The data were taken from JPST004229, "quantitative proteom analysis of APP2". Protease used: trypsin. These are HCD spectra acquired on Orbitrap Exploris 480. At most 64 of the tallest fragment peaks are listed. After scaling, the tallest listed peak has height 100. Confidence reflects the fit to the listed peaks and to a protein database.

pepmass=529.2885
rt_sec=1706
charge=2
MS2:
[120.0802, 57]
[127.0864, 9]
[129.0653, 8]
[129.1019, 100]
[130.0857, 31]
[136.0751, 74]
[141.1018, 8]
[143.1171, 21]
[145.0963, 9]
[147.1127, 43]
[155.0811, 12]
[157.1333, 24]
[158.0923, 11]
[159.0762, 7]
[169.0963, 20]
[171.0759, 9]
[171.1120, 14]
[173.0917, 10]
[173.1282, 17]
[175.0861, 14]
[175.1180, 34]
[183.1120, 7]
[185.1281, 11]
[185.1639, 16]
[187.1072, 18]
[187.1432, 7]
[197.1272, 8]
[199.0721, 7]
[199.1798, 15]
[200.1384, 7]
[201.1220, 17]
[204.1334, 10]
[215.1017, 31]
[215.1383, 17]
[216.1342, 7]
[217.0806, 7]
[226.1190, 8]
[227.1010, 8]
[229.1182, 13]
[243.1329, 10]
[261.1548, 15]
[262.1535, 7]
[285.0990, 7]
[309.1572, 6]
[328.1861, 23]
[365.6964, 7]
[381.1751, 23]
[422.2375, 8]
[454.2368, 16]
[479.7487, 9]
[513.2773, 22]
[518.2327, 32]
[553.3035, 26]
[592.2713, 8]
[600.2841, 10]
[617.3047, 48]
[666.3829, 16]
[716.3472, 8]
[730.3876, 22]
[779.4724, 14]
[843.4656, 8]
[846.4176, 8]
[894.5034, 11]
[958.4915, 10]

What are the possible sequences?
VDLIVHM(ox)SK - 98%

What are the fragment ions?
| m/z | ion |
|---|---|
| 129.10 | y(1)-H2O+ |
| 130.09 | y(1)-NH3+ |
| 147.11 | y(1)+ |
| 187.11 | a(2)+ |
| 215.10 | b(2)+ |
| 216.13 | y(2)-H2O+ |
| 309.16 | y(5)++ |
| 328.19 | b(3)+ |
| 365.70 | y(6)++ |
| 381.18 | y(3)+ |
| 422.24 | y(7)++ |
| 454.24 | y(4)-CH4SO+ |
| 479.75 | y(8)++ |
| 518.23 | y(4)+ |
| 553.30 | y(5)-CH4SO+ |
| 600.28 | y(5)-NH3+ |
| 617.30 | y(5)+ |
| 666.38 | y(6)-CH4SO+ |
| 730.39 | y(6)+ |
| 779.47 | y(7)-CH4SO+ |
| 843.47 | y(7)+ |
| 958.49 | y(8)+ |

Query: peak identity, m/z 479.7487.
The m/z 479.7487 peak is y(8)++, meaning the last 8 residues (DLIVHMSK), charge 2+.

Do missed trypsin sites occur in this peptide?
Missed sites: 0.